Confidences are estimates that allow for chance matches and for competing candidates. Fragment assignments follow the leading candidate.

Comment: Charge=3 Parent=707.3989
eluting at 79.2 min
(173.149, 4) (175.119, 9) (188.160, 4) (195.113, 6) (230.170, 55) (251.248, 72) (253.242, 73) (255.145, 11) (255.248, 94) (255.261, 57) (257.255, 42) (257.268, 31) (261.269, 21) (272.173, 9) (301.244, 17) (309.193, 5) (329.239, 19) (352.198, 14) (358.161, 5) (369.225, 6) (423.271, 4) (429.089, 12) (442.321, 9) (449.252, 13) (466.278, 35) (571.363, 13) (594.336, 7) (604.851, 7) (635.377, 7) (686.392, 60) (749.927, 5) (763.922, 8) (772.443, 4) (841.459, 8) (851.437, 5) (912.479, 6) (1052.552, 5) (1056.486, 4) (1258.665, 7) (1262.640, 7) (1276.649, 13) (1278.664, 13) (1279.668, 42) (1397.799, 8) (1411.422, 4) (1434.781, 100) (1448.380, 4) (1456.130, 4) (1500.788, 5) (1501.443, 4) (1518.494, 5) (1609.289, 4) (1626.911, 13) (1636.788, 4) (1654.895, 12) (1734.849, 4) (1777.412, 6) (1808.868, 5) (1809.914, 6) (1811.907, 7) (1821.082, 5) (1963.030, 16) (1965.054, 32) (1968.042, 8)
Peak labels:
175.119 → y1
230.170 → tag ion
255.145 → y2-NH3
272.173 → y2
301.244 → a1
329.239 → b1
352.198 → y3-NH3
358.161 → LED internal
369.225 → y3
442.321 → b2
449.252 → y4-NH3
466.278 → y4
571.363 → b3
594.336 → y5
604.851 → y8 2+
635.377 → b7 2+
686.392 → b4
763.922 → b9 2+
841.459 → PEK(tmt)QE internal
851.437 → y7
912.479 → b6
1397.799 → b8
1434.781 → y10
1626.911 → a10
1654.895 → b10
Best hit: (tmt)-VLEDPEK(tmt)QEQPPPR - confident, 99%
Formula: C88[13C]8H156N22[15N]2O29 | Calculated mass: 2119.1679 Da | Mass error: +3.3 ppm | Share of listed intensity explained: 41% | Cleavages seen: 12 of 13 | Taxon: Cyprinodon variegatus | Measured neutral mass: 2119.175 Da | Stretches of unproven order: P5-E6

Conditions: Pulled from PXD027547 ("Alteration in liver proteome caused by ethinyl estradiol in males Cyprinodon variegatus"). The sample comes from Cyprinodon variegatus. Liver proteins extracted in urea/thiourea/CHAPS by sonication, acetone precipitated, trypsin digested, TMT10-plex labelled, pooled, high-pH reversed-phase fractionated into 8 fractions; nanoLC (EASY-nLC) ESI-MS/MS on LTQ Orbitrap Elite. Sample details: run type: fraction series; material: liver; sex: male; TMT mix: 5 ethinyl estradiol 100 ng/L pools and 5 solvent control (DMSO) pools; time: 7 days exposure. The protease used was trypsin. Instrument = LTQ Orbitrap Elite.